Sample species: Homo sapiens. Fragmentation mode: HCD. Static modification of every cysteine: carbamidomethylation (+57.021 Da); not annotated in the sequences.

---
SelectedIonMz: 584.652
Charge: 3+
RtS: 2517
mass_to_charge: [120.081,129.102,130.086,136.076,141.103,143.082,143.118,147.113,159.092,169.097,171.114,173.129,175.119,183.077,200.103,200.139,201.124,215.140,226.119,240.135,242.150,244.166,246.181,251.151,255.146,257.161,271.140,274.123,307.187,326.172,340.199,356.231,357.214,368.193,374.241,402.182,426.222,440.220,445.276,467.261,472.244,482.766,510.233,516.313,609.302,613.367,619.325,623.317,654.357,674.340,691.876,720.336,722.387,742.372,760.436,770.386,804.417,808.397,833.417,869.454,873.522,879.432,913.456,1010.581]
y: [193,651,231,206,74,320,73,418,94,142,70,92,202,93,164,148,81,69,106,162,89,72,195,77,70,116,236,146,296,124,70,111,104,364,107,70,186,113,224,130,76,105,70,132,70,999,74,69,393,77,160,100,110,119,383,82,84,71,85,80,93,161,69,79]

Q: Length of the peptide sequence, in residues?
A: Length: 16 residues.

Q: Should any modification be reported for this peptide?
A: Negative.

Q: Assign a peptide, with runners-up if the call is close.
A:
1) AAQVDKEHLFPAAQVK 99%

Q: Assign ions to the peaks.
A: 147.113 is y_1 | 246.181 is y_2 | 374.241 is y_3 | 445.276 is y_4 | 516.313 is y_5 | 613.367 is y_6 | 307.187 is y_6²⁺ | 760.436 is y_7 | 873.522 is y_8 | 1010.581 is y_9 | 691.876 is y_12²⁺ | 143.082 is b_2 | 271.140 is b_3 | 742.372 is b_7 | 879.432 is b_8 | 440.220 is b_8²⁺ | 129.102 is y_1-H2O | 130.086 is y_1-NH3 | 356.231 is y_3-H2O | 357.214 is y_3-NH3 | 141.103 is int(PA-CO) | 169.097 is int(PA) | 200.103 is int(AQ) | 240.135 is int(PAA) | 251.151 is int(HL) | 368.193 is int(PAAQ) | 467.261 is int(PAAQV) | 472.244 is int(VDKE) | 510.233 is int(DKEH) | 120.081 is imm(F)